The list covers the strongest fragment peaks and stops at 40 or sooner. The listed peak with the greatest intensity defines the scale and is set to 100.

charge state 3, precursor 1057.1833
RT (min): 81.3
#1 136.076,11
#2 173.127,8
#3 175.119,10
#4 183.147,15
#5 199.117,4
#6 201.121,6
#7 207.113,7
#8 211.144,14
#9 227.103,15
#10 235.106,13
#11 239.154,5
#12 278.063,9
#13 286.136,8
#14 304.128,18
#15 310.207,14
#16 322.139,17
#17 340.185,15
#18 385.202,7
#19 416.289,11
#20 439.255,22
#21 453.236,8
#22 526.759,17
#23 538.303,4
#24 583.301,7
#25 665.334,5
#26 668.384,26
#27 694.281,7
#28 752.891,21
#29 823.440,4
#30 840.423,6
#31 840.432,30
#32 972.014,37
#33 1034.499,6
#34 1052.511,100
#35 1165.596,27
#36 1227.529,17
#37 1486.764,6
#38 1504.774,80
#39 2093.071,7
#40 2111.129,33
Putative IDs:
#1 YASIC(+45.99)QMN(+0.98)GIVPIVEPEILPDGDHDLKR (0.80)
Observed mass: 3168.528 Da
What each peak is:
1052.511 → y9
1504.774 → y13
972.014 → y17++
840.432 → y7
1165.596 → y10
668.384 → y5
439.255 → internal PIVE
752.891 → y13++
304.128 → b3-H2O
526.759 → y9++
322.139 → b3
1227.529 → b11
340.185 → internal PEI
227.103 → internal EP
183.147 → internal PI-CO
211.144 → internal PI
235.106 → b2
136.076 → imm Y
175.119 → y1
278.063 → internal C(+45.99)Q
173.127 → internal SI-CO
583.301 → y10++
207.113 → a2
1034.499 → y9-H2O
1486.764 → y13-H2O
201.121 → internal SI

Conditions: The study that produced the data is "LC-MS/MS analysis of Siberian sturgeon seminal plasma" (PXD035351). Organism of origin: Acipenser baerii. Sample conditions: material: seminal plasma; treatment: LH-RH injection. Digestion of the proteins employed trypsin. Acquisition was done on Orbitrap Exploris 480.